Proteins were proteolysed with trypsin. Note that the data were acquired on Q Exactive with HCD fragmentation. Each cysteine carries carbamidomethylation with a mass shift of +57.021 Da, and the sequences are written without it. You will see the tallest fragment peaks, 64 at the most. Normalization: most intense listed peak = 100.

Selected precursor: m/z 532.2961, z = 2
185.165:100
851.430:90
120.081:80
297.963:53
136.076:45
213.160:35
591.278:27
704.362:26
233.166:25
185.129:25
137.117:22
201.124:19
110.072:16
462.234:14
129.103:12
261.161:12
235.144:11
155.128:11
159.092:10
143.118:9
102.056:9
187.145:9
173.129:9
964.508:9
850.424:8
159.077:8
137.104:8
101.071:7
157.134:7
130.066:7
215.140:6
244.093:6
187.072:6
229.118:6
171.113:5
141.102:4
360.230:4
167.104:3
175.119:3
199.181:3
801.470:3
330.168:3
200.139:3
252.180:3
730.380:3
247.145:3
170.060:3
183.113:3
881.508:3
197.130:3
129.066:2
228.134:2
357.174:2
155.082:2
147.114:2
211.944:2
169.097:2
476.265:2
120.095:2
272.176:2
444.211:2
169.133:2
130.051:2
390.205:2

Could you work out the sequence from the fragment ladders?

The precursor appears at m/z 532.2961 with charge 2+; its neutral mass is 1062.578 Da.

y series (read from the C-terminus; start 19.018, water plus a proton):
y1 185.129: +166.111 = R(+10.01)
y3 462.234: +277.105 = perhaps N + Y (order unknown)
y4 591.278: +129.044 = E
y5 704.362: +113.084 = L/I
y6 851.430: +147.068 = F
y7 964.508: +113.078 = L/I
End of the y ladder to MH+: 99.08 = V

Series: b; read from: N-terminus; start: a proton (1.007):
b2 213.160: +212.153 = perhaps L/I + V (order unknown)
b3 360.230: +147.070 = F

What the steps support is VLFLE[277.105]R[Label:13C(6)15N(4)]; they leave the rest open. I and L are not distinguished.

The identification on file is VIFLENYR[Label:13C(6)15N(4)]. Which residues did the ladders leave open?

NY accounts for the 277.105 gap (calc. 277.106).
Calculated mass 1062.574 Da; observed 1062.578 Da.

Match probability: 99%
Labelled peaks:
- imm. E, 102.056
- imm. F, 120.081
- imm. Y, 136.076
- y(1), 185.129
- a(2), 185.165
- b(2), 213.160
- internal IF-CO, 233.166
- internal EN, 244.093
- internal IF, 261.161
- b(3), 360.230
- internal FLE, 390.205
- y(3), 462.234
- y(4), 591.278
- y(5), 704.362
- y(6), 851.430
- y(7), 964.508